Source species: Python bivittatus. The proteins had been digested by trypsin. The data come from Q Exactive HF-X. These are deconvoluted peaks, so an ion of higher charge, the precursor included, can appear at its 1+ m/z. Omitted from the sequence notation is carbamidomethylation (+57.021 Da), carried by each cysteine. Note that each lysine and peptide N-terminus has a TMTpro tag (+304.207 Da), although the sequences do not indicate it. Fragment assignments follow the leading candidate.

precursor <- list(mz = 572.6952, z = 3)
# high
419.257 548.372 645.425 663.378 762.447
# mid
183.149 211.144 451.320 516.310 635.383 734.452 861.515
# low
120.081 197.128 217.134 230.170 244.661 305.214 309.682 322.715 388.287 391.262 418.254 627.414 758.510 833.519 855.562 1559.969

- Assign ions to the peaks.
  y1 +K	451.320
y2 +P	548.372
y3 +P	645.425
y4 +L	758.510
y5 +P	855.562
b1 +N	419.257
b2 +P	516.310
b3 +F	663.378
b4 +V	762.447
b5 +V	861.515
y3-18	627.414
a1	391.262
a3	635.383
a4	734.452
a5	833.519
internal-PL-28	183.149
internal-VP	197.128
internal-PL	211.144
immonium F	120.081
tag ion	305.214

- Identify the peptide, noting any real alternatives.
  NPFVVPLPPK (almost certain, 99%)

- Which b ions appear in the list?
  b1, b2, b3, b4 and b5.

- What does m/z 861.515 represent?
  Assignment for m/z 861.515: b5, i.e. the first 5 residues (NPFVV), charge 1+.

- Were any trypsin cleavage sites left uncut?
  None present.